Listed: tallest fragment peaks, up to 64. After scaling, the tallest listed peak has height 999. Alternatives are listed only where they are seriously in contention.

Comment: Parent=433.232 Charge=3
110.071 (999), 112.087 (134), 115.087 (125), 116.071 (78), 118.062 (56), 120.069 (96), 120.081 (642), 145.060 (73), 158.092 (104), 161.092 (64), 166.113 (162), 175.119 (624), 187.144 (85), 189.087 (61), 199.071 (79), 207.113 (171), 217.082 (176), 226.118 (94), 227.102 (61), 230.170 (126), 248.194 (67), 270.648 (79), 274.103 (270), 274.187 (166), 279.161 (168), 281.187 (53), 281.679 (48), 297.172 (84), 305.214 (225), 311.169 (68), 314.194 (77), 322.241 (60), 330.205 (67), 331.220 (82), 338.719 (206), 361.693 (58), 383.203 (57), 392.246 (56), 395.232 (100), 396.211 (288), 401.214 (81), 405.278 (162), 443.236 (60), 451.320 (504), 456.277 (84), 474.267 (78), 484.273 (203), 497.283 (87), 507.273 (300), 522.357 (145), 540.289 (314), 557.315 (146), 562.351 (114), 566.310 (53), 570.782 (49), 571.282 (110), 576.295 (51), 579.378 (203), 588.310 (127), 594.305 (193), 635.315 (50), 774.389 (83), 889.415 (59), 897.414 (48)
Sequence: [+304.2071]-SDSFPERR
Certainty: high, 99%
Modified residues: a TMTpro tag on the N-terminus
Molecular formula: C49[13C]7H89N15[15N]2O18
Monoisotopic mass: 1296.6747 Da
Explained intensity: 41%
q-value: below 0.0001
Source protein: Negative elongation factor E (NELFE, P18615)
Protein's organism: Homo sapiens
Precursor neutral mass: 1296.674 Da
Order not shown by the fragments: P5-E6
Ions assigned: 112.09 immonium R-NH3, 120.08 immonium F, 158.09 y(1)-NH3, 166.11 y(2) 2+, 175.12 y(1), 270.65 y(4)-NH3 2+, 279.16 y(4) 2+, 305.21 intact tag, 314.19 y(2)-NH3, 331.22 y(2), 383.20 int. PER, 392.25 b(1), 396.21 y(6) 2+, 443.24 y(3)-NH3, 507.27 b(2), 540.29 y(4)-NH3, 557.32 y(4), 566.31 a(3), 576.30 b(3)-H2O, 594.31 b(3), 774.39 y(6)-NH3, 889.42 y(7)-NH3

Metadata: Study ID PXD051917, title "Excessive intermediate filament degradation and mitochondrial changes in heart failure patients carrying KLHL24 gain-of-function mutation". The origin of the sample is Homo sapiens. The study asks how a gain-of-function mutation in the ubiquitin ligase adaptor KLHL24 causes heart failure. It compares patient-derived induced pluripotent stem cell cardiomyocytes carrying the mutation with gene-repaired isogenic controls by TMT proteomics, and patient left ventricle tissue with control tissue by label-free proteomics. The protease used was trypsin. MS/MS on Orbitrap Exploris 480, fragmentation by HCD.